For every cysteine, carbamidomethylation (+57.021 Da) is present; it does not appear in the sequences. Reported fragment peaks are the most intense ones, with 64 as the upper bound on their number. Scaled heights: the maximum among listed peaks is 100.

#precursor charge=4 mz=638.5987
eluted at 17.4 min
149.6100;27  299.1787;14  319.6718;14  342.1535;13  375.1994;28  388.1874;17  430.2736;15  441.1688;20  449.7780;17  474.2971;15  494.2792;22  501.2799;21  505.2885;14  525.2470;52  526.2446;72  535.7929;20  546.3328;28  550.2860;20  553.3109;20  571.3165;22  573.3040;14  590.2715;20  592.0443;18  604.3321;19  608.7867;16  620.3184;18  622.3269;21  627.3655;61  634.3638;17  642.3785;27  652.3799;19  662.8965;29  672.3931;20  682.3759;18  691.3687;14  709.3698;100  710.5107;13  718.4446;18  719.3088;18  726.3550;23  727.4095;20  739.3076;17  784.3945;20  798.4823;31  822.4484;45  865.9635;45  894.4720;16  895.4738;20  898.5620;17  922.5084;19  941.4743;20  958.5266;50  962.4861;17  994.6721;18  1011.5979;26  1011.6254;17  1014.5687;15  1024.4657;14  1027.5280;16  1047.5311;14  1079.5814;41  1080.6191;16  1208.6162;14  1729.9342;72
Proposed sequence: SGKDHLAIFEEALENVRPAVEVK (prob. 0.99)
Modified residues: none
Chemical formula: C113H183N31O36
Precursor mass error: +8.4 ppm
Intensity explained: 36%
Neutral mass: 2550.366 Da
Assignments:
149.6100;27[?]  299.1787;14[?]  319.6718;14[b6^2+]  342.1535;13[?]  375.1994;28[?]  388.1874;17[b4]  430.2736;15[?]  441.1688;20[?]  449.7780;17[?]  474.2971;15[y4]  494.2792;22[internal KDHL]  501.2799;21[?]  505.2885;14[?]  525.2470;52[b5]  526.2446;72[?]  535.7929;20[?]  546.3328;28[?]  550.2860;20[?]  553.3109;20[?]  571.3165;22[?]  573.3040;14[?]  590.2715;20[?]  592.0443;18[?]  604.3321;19[?]  608.7867;16[?]  620.3184;18[b6-H2O]  622.3269;21[?]  627.3655;61[y11^2+]  634.3638;17[?]  642.3785;27[y6]  652.3799;19[?]  662.8965;29[y12^2+]  672.3931;20[?]  682.3759;18[?]  691.3687;14[b7-H2O]  709.3698;100[b7]  710.5107;13[?]  718.4446;18[?]  719.3088;18[?]  726.3550;23[?]  727.4095;20[y13^2+]  739.3076;17[?]  784.3945;20[?]  798.4823;31[y7]  822.4484;45[b8]  865.9635;45[?]  894.4720;16[?]  895.4738;20[?]  898.5620;17[?]  922.5084;19[?]  941.4743;20[?]  958.5266;50[?]  962.4861;17[?]  994.6721;18[?]  1011.5979;26[y9]  1011.6254;17[?]  1014.5687;15[?]  1024.4657;14[?]  1027.5280;16[?]  1047.5311;14[?]  1079.5814;41[?]  1080.6191;16[?]  1208.6162;14[?]  1729.9342;72[y15]

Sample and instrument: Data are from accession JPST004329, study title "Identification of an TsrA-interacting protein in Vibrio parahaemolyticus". The study asks how the small protein TsrA represses the type III secretion system 2 regulator VtrB in Vibrio parahaemolyticus. His-tagged TsrA on Ni-NTA beads was incubated with bacterial lysate, and a co-purifying band of about 17 kDa was cut from an SDS-PAGE gel and identified by LC-MS/MS. Sample details: organism: Vibrio parahaemolyticus; strain: RIMD2210633. The digestion used trypsin.